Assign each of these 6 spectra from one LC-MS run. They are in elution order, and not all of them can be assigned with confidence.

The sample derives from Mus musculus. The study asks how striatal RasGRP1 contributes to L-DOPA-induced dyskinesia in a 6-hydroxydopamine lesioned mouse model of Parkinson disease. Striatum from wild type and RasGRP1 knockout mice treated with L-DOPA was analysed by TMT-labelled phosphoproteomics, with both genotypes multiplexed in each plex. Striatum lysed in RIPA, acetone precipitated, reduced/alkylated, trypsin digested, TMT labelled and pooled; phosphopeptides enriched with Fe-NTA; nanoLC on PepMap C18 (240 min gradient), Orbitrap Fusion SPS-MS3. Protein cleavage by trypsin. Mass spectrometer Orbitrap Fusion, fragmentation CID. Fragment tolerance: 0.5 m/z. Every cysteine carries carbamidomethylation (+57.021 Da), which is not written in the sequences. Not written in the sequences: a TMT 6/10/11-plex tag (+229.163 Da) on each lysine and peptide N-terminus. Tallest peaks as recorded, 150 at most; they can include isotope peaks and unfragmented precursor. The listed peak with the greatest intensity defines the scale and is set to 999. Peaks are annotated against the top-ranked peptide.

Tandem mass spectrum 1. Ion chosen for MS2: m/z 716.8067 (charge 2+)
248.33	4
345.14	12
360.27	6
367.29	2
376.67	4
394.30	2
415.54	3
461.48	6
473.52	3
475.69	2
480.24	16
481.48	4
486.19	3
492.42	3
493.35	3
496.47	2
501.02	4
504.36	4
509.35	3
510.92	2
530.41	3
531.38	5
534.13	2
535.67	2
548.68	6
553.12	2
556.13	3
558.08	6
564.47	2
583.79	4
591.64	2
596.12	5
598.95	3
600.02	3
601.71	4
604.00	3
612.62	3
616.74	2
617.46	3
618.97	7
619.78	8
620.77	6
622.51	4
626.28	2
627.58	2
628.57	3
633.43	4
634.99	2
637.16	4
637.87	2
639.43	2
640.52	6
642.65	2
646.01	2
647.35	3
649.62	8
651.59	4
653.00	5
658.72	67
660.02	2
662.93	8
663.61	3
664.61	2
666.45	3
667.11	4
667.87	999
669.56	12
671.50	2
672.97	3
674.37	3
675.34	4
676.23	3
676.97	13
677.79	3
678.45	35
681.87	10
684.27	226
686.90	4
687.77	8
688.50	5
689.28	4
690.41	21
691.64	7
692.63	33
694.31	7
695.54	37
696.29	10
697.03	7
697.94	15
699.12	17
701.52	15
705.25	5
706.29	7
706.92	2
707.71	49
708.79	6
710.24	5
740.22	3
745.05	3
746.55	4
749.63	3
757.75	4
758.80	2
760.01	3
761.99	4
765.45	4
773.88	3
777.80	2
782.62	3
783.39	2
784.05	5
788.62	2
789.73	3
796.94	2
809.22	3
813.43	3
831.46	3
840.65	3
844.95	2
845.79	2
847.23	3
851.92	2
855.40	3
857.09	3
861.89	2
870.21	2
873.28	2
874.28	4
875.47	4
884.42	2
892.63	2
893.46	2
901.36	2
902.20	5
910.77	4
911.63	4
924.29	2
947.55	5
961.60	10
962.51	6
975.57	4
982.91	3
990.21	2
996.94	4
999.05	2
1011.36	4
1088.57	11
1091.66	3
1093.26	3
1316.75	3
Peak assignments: 678.45 y7; 667.87 precursor-98^2; 707.71 precursor-18^2
Peptide matches:
1. DWGS(ph)SSGSQGR (40%)
2. DWGSS(ph)SGSQGR (5%)
3. DWGSSS(ph)GSQGR (5%)
4. DWGSSSGS(ph)QGR (5%)
5. none of these (45%)
Too few site-determining ions to place the modification firmly.
Observed mass: 1431.599 Da

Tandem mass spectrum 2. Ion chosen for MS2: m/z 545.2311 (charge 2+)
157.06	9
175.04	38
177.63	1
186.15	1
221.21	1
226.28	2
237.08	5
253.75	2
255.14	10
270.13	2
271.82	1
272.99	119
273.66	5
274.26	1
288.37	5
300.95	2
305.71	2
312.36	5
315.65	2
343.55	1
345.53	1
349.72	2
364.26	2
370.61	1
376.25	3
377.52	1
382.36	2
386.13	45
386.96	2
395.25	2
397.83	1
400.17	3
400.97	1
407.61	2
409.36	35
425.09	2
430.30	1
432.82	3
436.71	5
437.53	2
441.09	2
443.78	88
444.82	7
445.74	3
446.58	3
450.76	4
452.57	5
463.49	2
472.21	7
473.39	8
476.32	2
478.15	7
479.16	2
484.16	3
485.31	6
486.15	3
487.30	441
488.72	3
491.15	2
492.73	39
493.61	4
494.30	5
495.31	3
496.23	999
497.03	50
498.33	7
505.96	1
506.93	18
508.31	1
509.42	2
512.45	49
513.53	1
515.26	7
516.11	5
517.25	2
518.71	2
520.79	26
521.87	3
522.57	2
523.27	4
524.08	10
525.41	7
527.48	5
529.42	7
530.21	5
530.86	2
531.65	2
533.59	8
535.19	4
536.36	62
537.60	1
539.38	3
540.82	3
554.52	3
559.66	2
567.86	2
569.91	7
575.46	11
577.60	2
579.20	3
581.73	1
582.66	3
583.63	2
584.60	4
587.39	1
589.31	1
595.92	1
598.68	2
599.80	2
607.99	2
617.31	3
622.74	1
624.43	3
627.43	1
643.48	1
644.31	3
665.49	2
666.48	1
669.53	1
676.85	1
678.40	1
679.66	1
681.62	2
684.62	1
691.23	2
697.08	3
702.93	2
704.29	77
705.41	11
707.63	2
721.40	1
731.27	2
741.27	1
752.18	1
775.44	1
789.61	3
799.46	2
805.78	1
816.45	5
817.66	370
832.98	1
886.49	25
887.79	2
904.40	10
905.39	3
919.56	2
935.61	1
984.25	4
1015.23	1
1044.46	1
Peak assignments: 272.99 y2 +S(ph)S; 386.13 y3 +I; 704.29 b4; 817.66 b5 +I; 175.04 y2-98; 886.49 b6-98; 443.78 b6-98^2; 496.23 precursor-98^2; 536.36 precursor-18^2; 386.96 y3+i; 705.41 b4+i
Peptide matches:
1. TDEEIS(ph)S (65%)
2. TDEEISS(ph) (30%)
Too few site-determining ions to place the modification firmly.
Protein match: Syntaxin-binding protein 1 (Stxbp1, O08599)
Taxon: Mus musculus
Observed mass: 1088.448 Da

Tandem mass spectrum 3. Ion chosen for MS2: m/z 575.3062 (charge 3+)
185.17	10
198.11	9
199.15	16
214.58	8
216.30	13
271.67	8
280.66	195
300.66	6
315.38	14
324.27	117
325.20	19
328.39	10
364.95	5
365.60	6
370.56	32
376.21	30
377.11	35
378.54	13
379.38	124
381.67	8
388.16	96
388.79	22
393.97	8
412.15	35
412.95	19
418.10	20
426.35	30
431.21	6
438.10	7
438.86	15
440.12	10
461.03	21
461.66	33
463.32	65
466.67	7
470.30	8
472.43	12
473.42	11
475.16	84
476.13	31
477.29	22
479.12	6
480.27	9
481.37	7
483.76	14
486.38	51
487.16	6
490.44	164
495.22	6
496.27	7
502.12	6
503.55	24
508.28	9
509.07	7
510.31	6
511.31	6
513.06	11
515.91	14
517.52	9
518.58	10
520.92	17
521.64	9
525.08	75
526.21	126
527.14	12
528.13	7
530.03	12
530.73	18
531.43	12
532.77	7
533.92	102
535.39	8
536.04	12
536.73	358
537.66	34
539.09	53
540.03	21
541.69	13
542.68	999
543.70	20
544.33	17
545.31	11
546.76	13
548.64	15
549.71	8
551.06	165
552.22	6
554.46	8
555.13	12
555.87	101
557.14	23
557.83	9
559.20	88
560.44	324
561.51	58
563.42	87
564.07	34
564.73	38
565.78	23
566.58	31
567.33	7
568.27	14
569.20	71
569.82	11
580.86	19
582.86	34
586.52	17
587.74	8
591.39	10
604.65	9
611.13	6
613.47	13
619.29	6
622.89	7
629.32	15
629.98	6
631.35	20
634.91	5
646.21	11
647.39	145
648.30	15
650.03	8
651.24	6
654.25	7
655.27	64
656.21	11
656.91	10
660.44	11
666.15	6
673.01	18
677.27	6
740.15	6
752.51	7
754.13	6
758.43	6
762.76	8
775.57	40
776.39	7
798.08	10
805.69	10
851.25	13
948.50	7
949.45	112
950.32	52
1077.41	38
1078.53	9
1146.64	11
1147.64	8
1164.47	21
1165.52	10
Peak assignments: 376.21 y1 +K; 463.32 y2 +S; 560.44 y3 +P; 280.66 y3^2; 647.39 y4 +S; 324.27 y4^2; 775.57 y5 +Q; 388.16 y5^2; 486.38 y7^2 +PV; 949.45 b7; 475.16 b7^2; 1077.41 b8 +Q; 1164.47 b9 +S; 490.44 b8-98^2; 533.92 b9-98^2; 542.68 precursor-98^3; 561.51 y3+i; 648.30 y4+i; 776.39 y5+i; 950.32 b7+i; 1078.53 b8+i; 1165.52 b9+i
Peptide matches:
1. STPAS(ph)PVQSPSK (95%)
Elemental formula: C66[13C]8H125N16[15N]2O26P
Mass error: +0.5 ppm
Matched intensity: 49%
Backbone bonds with an ion: 6 of 11
Protein match: Beta-adducin (Add2, Q9QYB8)
Taxon: Mus musculus
Observed mass: 1722.897 Da
Order not shown by the fragments: S1-S5, P6-V7

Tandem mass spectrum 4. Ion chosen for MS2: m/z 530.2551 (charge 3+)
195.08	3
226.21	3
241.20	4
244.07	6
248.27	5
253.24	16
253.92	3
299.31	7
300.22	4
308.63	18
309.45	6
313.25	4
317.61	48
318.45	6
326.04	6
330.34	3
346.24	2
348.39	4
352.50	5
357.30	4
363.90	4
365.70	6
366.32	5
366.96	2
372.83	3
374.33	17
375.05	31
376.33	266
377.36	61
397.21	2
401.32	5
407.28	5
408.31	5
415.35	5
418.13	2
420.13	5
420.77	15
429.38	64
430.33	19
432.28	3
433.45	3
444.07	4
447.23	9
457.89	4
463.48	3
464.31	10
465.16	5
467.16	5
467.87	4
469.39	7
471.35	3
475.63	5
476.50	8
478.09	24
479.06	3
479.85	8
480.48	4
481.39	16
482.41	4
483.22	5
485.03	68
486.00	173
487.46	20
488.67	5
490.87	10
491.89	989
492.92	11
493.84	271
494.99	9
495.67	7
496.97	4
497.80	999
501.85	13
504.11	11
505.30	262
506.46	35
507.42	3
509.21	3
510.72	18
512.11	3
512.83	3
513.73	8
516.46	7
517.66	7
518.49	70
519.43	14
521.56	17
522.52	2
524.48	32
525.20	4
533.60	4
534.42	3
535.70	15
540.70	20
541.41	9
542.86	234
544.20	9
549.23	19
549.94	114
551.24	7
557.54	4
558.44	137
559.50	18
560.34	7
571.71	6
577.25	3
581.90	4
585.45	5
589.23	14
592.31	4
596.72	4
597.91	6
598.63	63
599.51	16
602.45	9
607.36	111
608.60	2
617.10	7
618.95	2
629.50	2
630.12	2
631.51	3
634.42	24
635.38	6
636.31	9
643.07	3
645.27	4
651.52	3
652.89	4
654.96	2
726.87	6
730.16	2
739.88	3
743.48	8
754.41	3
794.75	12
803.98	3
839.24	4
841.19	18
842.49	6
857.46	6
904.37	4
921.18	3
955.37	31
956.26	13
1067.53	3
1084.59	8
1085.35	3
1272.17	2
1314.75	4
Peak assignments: 376.33 y1 +K; 505.30 y2 +E; 634.42 y3 +E; 317.61 y3^2; 375.05 y4^2 +N; 955.37 b6; 478.09 b6^2; 542.86 b7^2 +E; 607.36 b8^2 +E; 487.46 y2-18; 429.38 b6-98^2; 493.84 b7-98^2; 558.44 b8-98^2; 497.80 precursor-98^3; 524.48 precursor-18^3; 377.36 y1+i; 506.46 y2+i; 635.38 y3+i; 956.26 b6+i
Peptide matches:
1. SLES(ph)DNEEK (95%)
Elemental formula: C57[13C]8H108N13[15N]2O28P
Mass error: -0.0 ppm
Matched intensity: 54%
Backbone bonds with an ion: 4 of 8
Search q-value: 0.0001
Protein match: Neural cell adhesion molecule L1 (L1cam, P11627)
Taxon: Mus musculus
Observed mass: 1587.743 Da
Order not shown by the fragments: S1-D5

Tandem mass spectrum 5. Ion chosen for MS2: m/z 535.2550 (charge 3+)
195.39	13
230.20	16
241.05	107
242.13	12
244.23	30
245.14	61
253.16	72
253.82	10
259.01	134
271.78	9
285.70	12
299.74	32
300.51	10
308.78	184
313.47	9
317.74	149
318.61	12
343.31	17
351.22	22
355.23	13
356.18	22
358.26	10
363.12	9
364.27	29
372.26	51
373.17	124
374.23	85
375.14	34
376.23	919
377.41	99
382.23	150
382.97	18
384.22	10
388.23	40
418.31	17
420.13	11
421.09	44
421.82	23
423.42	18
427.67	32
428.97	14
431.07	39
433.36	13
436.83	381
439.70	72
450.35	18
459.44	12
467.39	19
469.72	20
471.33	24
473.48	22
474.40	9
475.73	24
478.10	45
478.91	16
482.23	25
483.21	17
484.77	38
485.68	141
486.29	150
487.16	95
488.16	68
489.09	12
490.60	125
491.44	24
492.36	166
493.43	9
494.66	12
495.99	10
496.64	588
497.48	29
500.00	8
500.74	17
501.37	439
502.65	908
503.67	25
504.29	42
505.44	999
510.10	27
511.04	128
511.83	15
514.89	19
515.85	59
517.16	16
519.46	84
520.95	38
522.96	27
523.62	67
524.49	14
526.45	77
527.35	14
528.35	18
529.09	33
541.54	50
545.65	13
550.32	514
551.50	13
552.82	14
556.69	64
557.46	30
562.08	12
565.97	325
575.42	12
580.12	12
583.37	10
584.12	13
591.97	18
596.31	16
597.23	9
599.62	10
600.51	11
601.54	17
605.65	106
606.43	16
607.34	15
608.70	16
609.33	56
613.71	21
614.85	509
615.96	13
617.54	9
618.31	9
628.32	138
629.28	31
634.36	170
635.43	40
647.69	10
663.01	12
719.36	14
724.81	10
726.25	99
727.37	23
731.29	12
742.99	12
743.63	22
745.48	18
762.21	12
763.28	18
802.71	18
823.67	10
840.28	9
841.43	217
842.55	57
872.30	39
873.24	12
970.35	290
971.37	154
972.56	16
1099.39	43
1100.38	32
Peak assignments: 376.23 y1 +K; 505.44 y2 +E; 253.16 y2^2; 634.36 y3 +E; 317.74 y3^2; 382.23 y4^2 +E; 439.70 y5^2 +D; 496.64 y6^2 +L; 726.25 b4; 841.43 b5 +D; 970.35 b6 +E; 485.68 b6^2; 1099.39 b7 +E; 550.32 b7^2; 614.85 b8^2 +E; 373.17 y4-18^2; 628.32 b4-98; 372.26 b5-98^2; 436.83 b6-98^2; 501.37 b7-98^2; 565.97 b8-98^2; 605.65 b8-18^2; 502.65 precursor-98^3; 377.41 y1+i; 629.28 b4-98+i; 635.43 y3+i; 727.37 b4+i; 842.55 b5+i; 971.37 b6+i; 1100.38 b7+i
Peptide matches:
1. S(ph)ESLDEEEK (85%)
2. SES(ph)LDEEEK (15%)
Too few site-determining ions to place the modification firmly.
Elemental formula: C58[13C]8H109N12[15N]2O29P
Mass error: +0.0 ppm
Matched intensity: 68%
Backbone bonds with an ion: 6 of 8
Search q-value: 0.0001
Protein match: cAMP-regulated phosphoprotein 21 (Arpp21, Q9DCB4)
Taxon: Mus musculus
Observed mass: 1602.743 Da
Order not shown by the fragments: S1-S3

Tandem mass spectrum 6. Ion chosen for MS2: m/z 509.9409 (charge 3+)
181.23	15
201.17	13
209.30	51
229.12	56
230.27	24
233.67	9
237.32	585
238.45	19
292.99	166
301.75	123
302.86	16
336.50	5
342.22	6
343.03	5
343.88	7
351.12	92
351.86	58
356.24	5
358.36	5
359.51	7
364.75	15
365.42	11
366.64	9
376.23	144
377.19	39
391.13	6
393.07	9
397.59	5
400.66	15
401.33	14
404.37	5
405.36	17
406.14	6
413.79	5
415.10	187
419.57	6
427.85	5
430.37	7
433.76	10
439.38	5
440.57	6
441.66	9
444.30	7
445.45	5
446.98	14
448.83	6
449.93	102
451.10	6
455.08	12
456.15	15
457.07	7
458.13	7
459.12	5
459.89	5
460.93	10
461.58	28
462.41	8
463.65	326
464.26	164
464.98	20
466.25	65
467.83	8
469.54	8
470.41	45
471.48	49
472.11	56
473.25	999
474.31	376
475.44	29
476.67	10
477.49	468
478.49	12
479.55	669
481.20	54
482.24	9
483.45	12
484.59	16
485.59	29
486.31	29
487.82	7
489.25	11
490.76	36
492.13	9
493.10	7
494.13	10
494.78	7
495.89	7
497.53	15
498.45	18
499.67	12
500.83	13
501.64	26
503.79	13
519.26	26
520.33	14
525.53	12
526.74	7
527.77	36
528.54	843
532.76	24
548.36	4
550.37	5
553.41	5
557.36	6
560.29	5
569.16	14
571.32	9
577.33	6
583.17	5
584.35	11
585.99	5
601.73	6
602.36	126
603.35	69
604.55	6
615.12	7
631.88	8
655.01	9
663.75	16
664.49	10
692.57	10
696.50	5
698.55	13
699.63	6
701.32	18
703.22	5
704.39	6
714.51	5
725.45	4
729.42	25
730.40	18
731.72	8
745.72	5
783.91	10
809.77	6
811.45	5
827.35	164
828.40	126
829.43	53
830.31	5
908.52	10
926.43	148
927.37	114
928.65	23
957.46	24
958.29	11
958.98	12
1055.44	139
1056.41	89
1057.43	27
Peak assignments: 376.23 y1 +K; 473.25 y2 +P; 237.32 y2^2; 602.36 y3 +E; 301.75 y3^2; 351.12 y4^2 +V; 466.25 y6^2 +TE; 827.35 b5; 926.43 b6 +V; 463.65 b6^2; 1055.44 b7 +E; 528.54 b7^2; 729.42 b5-98; 957.46 b7-98; 479.55 b7-98^2; 519.26 b7-18^2; 527.77 b8-98^2; 477.49 precursor-98^3; 377.19 y1+i; 474.31 y2+i; 958.29 b7-98+i; 1056.41 b7+i
Peptide matches:
1. SLS(ph)TEVEPK (70%)
2. S(ph)LSTEVEPK (15%)
3. SLST(ph)EVEPK (10%)
Too few site-determining ions to place the modification firmly.
Protein match: Testis-expressed protein 2 (Tex2, Q6ZPJ0)
Taxon: Mus musculus
Observed mass: 1526.801 Da